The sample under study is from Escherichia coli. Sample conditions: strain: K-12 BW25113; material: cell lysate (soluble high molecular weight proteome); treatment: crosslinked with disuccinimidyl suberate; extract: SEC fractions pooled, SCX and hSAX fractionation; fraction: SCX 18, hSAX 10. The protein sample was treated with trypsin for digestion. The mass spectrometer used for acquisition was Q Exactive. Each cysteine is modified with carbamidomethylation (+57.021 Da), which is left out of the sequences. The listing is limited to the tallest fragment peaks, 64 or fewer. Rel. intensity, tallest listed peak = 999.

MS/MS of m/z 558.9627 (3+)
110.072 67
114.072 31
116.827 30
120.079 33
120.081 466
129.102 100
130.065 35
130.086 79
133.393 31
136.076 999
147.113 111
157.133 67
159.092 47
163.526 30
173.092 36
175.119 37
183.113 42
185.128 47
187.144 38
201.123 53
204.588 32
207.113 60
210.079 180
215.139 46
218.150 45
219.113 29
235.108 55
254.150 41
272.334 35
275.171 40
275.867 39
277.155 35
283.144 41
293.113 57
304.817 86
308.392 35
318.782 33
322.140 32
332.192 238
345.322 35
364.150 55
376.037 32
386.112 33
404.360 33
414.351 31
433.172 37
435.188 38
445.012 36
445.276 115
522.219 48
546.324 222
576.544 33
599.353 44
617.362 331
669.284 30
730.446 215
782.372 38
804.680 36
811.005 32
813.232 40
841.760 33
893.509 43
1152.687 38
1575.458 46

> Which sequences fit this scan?
LSAYEAFYLATLGGAK
Probability correct: 99%

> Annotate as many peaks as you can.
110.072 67 ?
114.072 31 ?
116.827 30 ?
120.079 33 ?
120.081 466 F immonium
129.102 100 y1-18
130.065 35 ?
130.086 79 y1-17
133.393 31 ?
136.076 999 Y immonium
147.113 111 y1
157.133 67 int(LA-28)
159.092 47 ?
163.526 30 ?
173.092 36 int(AT)
175.119 37 ?
183.113 42 b2-18
185.128 47 int(LA)
187.144 38 int(TL-28)
201.123 53 b2
204.588 32 ?
207.113 60 int(AY-28)
210.079 180 ?
215.139 46 int(TL)
218.150 45 y2
219.113 29 int(AF)
235.108 55 int(AY)
254.150 41 b3-18
272.334 35 ?
275.171 40 y3
275.867 39 ?
277.155 35 int(YL)
283.144 41 ?
293.113 57 int(YE)
304.817 86 ?
308.392 35 ?
318.782 33 ?
322.140 32 int(SAY)
332.192 238 y4
345.322 35 ?
364.150 55 int(AYE)
376.037 32 ?
386.112 33 ?
404.360 33 ?
414.351 31 ?
433.172 37 ?
435.188 38 int(AYEA)
445.012 36 ?
445.276 115 y5
522.219 48 ?
546.324 222 y6
576.544 33 ?
599.353 44 y7-18
617.362 331 y7
669.284 30 ?
730.446 215 y8
782.372 38 b7
804.680 36 ?
811.005 32 ?
813.232 40 ?
841.760 33 ?
893.509 43 y9
1152.687 38 ?
1575.458 46 ?

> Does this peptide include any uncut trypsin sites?
Count: 0.